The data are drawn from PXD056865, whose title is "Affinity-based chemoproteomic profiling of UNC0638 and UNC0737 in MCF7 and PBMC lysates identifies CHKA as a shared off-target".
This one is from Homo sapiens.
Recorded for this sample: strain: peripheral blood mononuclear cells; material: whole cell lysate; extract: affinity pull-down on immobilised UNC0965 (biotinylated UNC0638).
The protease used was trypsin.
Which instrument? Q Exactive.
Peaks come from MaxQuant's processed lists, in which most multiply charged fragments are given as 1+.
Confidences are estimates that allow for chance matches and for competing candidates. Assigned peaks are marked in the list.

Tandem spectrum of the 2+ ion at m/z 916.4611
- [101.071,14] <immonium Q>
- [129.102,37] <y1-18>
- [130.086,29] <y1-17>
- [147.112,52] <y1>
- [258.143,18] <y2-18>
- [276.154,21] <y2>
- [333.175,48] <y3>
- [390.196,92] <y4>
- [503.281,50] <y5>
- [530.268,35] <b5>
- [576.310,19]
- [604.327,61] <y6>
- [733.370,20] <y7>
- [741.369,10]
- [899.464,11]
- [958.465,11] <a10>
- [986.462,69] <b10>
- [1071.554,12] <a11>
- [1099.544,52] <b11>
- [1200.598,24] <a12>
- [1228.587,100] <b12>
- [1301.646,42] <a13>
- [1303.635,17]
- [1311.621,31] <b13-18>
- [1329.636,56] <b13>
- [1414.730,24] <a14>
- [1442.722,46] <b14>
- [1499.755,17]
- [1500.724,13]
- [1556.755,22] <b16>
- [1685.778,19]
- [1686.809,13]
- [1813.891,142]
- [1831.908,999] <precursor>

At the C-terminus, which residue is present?
Lysine (K)

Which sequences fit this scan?
ASQSRPNSSALETLGGEK, probability 99%

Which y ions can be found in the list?
y1, y2, y3, y4, y5, y6 and y7.